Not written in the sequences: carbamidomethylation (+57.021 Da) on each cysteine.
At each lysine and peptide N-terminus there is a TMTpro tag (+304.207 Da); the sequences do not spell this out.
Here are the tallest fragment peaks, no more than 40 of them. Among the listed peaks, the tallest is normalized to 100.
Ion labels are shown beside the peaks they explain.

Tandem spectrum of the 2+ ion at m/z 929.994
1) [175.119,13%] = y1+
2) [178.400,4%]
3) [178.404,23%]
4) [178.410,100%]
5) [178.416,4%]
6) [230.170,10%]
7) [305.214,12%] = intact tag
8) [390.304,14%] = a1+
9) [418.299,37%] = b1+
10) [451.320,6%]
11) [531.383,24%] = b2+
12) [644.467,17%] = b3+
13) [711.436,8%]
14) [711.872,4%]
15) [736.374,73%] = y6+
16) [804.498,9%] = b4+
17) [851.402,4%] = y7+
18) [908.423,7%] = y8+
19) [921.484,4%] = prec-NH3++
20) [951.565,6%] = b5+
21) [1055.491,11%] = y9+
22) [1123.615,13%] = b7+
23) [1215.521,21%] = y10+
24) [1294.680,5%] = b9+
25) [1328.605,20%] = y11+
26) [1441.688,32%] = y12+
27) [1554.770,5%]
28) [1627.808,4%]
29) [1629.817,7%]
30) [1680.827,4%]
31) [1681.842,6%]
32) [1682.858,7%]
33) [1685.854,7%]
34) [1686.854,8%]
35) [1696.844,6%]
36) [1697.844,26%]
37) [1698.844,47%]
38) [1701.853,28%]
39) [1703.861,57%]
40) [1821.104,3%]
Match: LLLCFGDGNQYVR - 0.99
Elemental formula: C77[13C]7H132N20[15N]2O23S
Theoretical neutral mass: 1857.9732 Da
Share of listed intensity explained: 46%
Bond coverage: 9 of 12
Source protein: Stalled ribosome sensor GCN1 (GCN1, Q92616)
Protein's organism: Homo sapiens
Precursor neutral mass: 1857.973 Da
Peptide ends: one end was not made by the enzyme

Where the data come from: Organism(s): Homo sapiens. The protease used was trypsin. Instrument: Orbitrap Fusion Lumos (fragmentation by HCD).